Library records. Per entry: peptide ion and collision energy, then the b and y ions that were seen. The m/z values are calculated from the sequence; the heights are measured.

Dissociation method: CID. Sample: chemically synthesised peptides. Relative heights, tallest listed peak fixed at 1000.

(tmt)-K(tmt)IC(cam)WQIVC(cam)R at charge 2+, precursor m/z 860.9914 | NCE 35
mass_to_charge: 335.15 | intensity: 70 | label: y2
mass_to_charge: 338.18 | intensity: 20 | label: y5²⁺
mass_to_charge: 431.22 | intensity: 20 | label: y6²⁺
mass_to_charge: 434.22 | intensity: 80 | label: y3
mass_to_charge: 523.81 | intensity: 40 | label: b4²⁺
mass_to_charge: 547.30 | intensity: 100 | label: y4
mass_to_charge: 567.78 | intensity: 20 | label: y8²⁺
mass_to_charge: 587.43 | intensity: 1000 | label: b1
mass_to_charge: 644.39 | intensity: 700 | label: b6²⁺
mass_to_charge: 675.36 | intensity: 100 | label: y5
mass_to_charge: 693.92 | intensity: 950 | label: b7²⁺
mass_to_charge: 700.51 | intensity: 320 | label: b2
mass_to_charge: 773.94 | intensity: 540 | label: b8²⁺
mass_to_charge: 1021.47 | intensity: 370 | label: y7
mass_to_charge: 1046.62 | intensity: 80 | label: b4
mass_to_charge: 1134.55 | intensity: 590 | label: y8
mass_to_charge: 1174.68 | intensity: 240 | label: b5
mass_to_charge: 1287.76 | intensity: 270 | label: b6
mass_to_charge: 1386.83 | intensity: 330 | label: b7
mass_to_charge: 1546.86 | intensity: 340 | label: b8

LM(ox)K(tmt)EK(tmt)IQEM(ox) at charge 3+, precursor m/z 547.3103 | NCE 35
mass_to_charge: 166.05 | intensity: 69 | label: y1
mass_to_charge: 295.10 | intensity: 86 | label: y2
mass_to_charge: 309.70 | intensity: 17 | label: b3²⁺
mass_to_charge: 374.22 | intensity: 17 | label: b4²⁺
mass_to_charge: 423.15 | intensity: 103 | label: y3
mass_to_charge: 511.77 | intensity: 52 | label: y6²⁺
mass_to_charge: 536.24 | intensity: 103 | label: y4
mass_to_charge: 552.85 | intensity: 86 | label: b5²⁺
mass_to_charge: 609.39 | intensity: 569 | label: b6²⁺
mass_to_charge: 618.38 | intensity: 17 | label: b3
mass_to_charge: 673.42 | intensity: 1000 | label: b7²⁺
mass_to_charge: 690.40 | intensity: 155 | label: y7²⁺
mass_to_charge: 737.94 | intensity: 535 | label: b8²⁺
mass_to_charge: 747.43 | intensity: 17 | label: b4
mass_to_charge: 763.92 | intensity: 17 | label: y8²⁺
mass_to_charge: 893.50 | intensity: 17 | label: y5

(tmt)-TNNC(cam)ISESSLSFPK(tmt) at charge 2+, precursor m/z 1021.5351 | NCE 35
mass_to_charge: 331.22 | intensity: 20 | label: b1
mass_to_charge: 376.28 | intensity: 140 | label: y1
mass_to_charge: 445.26 | intensity: 30 | label: b2
mass_to_charge: 473.33 | intensity: 1000 | label: y2
mass_to_charge: 559.30 | intensity: 60 | label: b3
mass_to_charge: 562.31 | intensity: 20 | label: y8²⁺
mass_to_charge: 620.40 | intensity: 170 | label: y3
mass_to_charge: 707.43 | intensity: 250 | label: y4
mass_to_charge: 719.33 | intensity: 180 | label: b4
mass_to_charge: 742.39 | intensity: 10 | label: y11²⁺
mass_to_charge: 820.51 | intensity: 100 | label: y5
mass_to_charge: 832.42 | intensity: 250 | label: b5
mass_to_charge: 907.55 | intensity: 150 | label: y6
mass_to_charge: 919.45 | intensity: 130 | label: b6
mass_to_charge: 994.58 | intensity: 280 | label: y7
mass_to_charge: 1048.49 | intensity: 230 | label: b7
mass_to_charge: 1123.62 | intensity: 80 | label: y8
mass_to_charge: 1135.53 | intensity: 150 | label: b8
mass_to_charge: 1210.65 | intensity: 250 | label: y9
mass_to_charge: 1222.56 | intensity: 110 | label: b9
mass_to_charge: 1323.74 | intensity: 70 | label: y10
mass_to_charge: 1335.64 | intensity: 190 | label: b10
mass_to_charge: 1422.67 | intensity: 290 | label: b11
mass_to_charge: 1483.77 | intensity: 60 | label: y11
mass_to_charge: 1569.74 | intensity: 230 | label: b12
mass_to_charge: 1597.81 | intensity: 40 | label: y12
mass_to_charge: 1666.79 | intensity: 20 | label: b13
mass_to_charge: 1711.85 | intensity: 40 | label: y13

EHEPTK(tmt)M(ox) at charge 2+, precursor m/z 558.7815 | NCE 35
mass_to_charge: 166.05 | intensity: 60 | label: y1
mass_to_charge: 247.11 | intensity: 20 | label: b4²⁺
mass_to_charge: 267.11 | intensity: 120 | label: b2
mass_to_charge: 297.63 | intensity: 50 | label: b5²⁺
mass_to_charge: 361.21 | intensity: 120 | label: y4²⁺
mass_to_charge: 396.15 | intensity: 50 | label: b3
mass_to_charge: 425.73 | intensity: 910 | label: y5²⁺
mass_to_charge: 476.26 | intensity: 820 | label: b6²⁺
mass_to_charge: 493.20 | intensity: 80 | label: b4
mass_to_charge: 494.26 | intensity: 320 | label: y6²⁺
mass_to_charge: 523.31 | intensity: 1000 | label: y2
mass_to_charge: 594.25 | intensity: 20 | label: b5
mass_to_charge: 721.41 | intensity: 50 | label: y4
mass_to_charge: 850.45 | intensity: 150 | label: y5
mass_to_charge: 951.51 | intensity: 180 | label: b6

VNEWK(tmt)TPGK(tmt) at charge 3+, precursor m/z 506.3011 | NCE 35
mass_to_charge: 214.12 | intensity: 40 | label: b2
mass_to_charge: 265.68 | intensity: 160 | label: y3²⁺
mass_to_charge: 316.20 | intensity: 30 | label: y4²⁺
mass_to_charge: 343.16 | intensity: 60 | label: b3
mass_to_charge: 376.28 | intensity: 50 | label: y1
mass_to_charge: 433.30 | intensity: 90 | label: y2
mass_to_charge: 443.75 | intensity: 180 | label: b5²⁺
mass_to_charge: 494.28 | intensity: 280 | label: b6²⁺
mass_to_charge: 494.83 | intensity: 590 | label: y5²⁺
mass_to_charge: 529.24 | intensity: 60 | label: b4
mass_to_charge: 530.35 | intensity: 1000 | label: y3
mass_to_charge: 542.80 | intensity: 10 | label: b7²⁺
mass_to_charge: 571.31 | intensity: 20 | label: b8²⁺
mass_to_charge: 587.87 | intensity: 220 | label: y6²⁺
mass_to_charge: 631.40 | intensity: 180 | label: y4
mass_to_charge: 652.39 | intensity: 120 | label: y7²⁺
mass_to_charge: 886.50 | intensity: 10 | label: b5
mass_to_charge: 987.55 | intensity: 50 | label: b6
mass_to_charge: 988.66 | intensity: 30 | label: y5

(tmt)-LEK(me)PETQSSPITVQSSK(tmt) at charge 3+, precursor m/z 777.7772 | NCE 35
mass_to_charge: 339.70 | intensity: 20 | label: y4²⁺
mass_to_charge: 343.25 | intensity: 20 | label: b1
mass_to_charge: 376.28 | intensity: 200 | label: y1
mass_to_charge: 389.24 | intensity: 20 | label: y5²⁺
mass_to_charge: 420.76 | intensity: 10 | label: b5²⁺
mass_to_charge: 439.76 | intensity: 20 | label: y6²⁺
mass_to_charge: 463.31 | intensity: 340 | label: y2
mass_to_charge: 471.28 | intensity: 60 | label: b6²⁺
mass_to_charge: 472.30 | intensity: 30 | label: b2
mass_to_charge: 496.30 | intensity: 20 | label: y7²⁺
mass_to_charge: 535.31 | intensity: 70 | label: b7²⁺
mass_to_charge: 544.83 | intensity: 330 | label: y8²⁺
mass_to_charge: 550.34 | intensity: 570 | label: y3
mass_to_charge: 578.82 | intensity: 20 | label: b8²⁺
mass_to_charge: 588.35 | intensity: 60 | label: y9²⁺
mass_to_charge: 614.41 | intensity: 210 | label: b3
mass_to_charge: 622.34 | intensity: 310 | label: b9²⁺
mass_to_charge: 631.86 | intensity: 50 | label: y10²⁺
mass_to_charge: 670.87 | intensity: 100 | label: b10²⁺
mass_to_charge: 678.40 | intensity: 620 | label: y4
mass_to_charge: 695.89 | intensity: 80 | label: y11²⁺
mass_to_charge: 711.46 | intensity: 50 | label: b4
mass_to_charge: 727.41 | intensity: 510 | label: b11²⁺
mass_to_charge: 746.41 | intensity: 1000 | label: y12²⁺
mass_to_charge: 810.94 | intensity: 80 | label: y13²⁺
mass_to_charge: 827.47 | intensity: 450 | label: b13²⁺
mass_to_charge: 840.50 | intensity: 60 | label: b5
mass_to_charge: 859.46 | intensity: 110 | label: y14²⁺
mass_to_charge: 878.51 | intensity: 300 | label: y6
mass_to_charge: 891.50 | intensity: 380 | label: b14²⁺
mass_to_charge: 930.52 | intensity: 40 | label: y15²⁺
mass_to_charge: 935.01 | intensity: 260 | label: b15²⁺
mass_to_charge: 941.55 | intensity: 40 | label: b6
mass_to_charge: 978.53 | intensity: 120 | label: b16²⁺
mass_to_charge: 991.60 | intensity: 20 | label: y7
mass_to_charge: 995.04 | intensity: 30 | label: y16²⁺
mass_to_charge: 1069.61 | intensity: 60 | label: b7
mass_to_charge: 1088.65 | intensity: 420 | label: y8
mass_to_charge: 1156.64 | intensity: 30 | label: b8
mass_to_charge: 1175.68 | intensity: 20 | label: y9
mass_to_charge: 1243.67 | intensity: 140 | label: b9
mass_to_charge: 1262.72 | intensity: 20 | label: y10
mass_to_charge: 1453.81 | intensity: 10 | label: b11